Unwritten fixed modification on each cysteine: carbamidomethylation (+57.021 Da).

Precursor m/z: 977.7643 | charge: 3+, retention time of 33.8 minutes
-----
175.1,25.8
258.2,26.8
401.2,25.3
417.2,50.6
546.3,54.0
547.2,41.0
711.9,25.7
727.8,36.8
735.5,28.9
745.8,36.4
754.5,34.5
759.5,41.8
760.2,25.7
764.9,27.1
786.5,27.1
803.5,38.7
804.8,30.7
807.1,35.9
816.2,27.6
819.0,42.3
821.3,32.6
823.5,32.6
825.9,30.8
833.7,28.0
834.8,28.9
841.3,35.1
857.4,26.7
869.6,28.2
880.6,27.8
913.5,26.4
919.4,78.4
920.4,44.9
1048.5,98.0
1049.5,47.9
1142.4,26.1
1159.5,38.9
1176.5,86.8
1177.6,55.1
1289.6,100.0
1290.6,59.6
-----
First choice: SSEQATVADHNSNDSVLQECNVENQR
Est. probability: 90%
Runners-up: -
Modifications: only the fixed ones; Molecular formula: C114H183N39O50S; Theoretical neutral mass: 2930.2697 Da; Matched intensity: 48%; Cleavages seen: 8 of 25; Taxon: Mus musculus
Identified fragments: 175.1: y1, 417.2: y3, 546.3: y4, 759.5: y6, 869.6: b17-H2O^2, 919.4: y7, 920.4: y7 13C, 1048.5: y8, 1049.5: y8 13C, 1176.5: y9, 1177.6: y9 13C, 1289.6: y10, 1290.6: y10 13C

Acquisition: The sample is from Mus musculus. The study asks how the C-terminal domain of the transcriptional coactivator PGC-1α binds RNA and assembles protein complexes in muscle cells. Recombinant His-tagged PGC-1α CTD was used to pull down interacting proteins from C2C12 myotube nuclear extracts, with or without RNase treatment, against no-bait controls; TMT proteomics was also performed. The digest was prepared with trypsin. Fragment masses are of low resolution, good to about 0.5 m/z.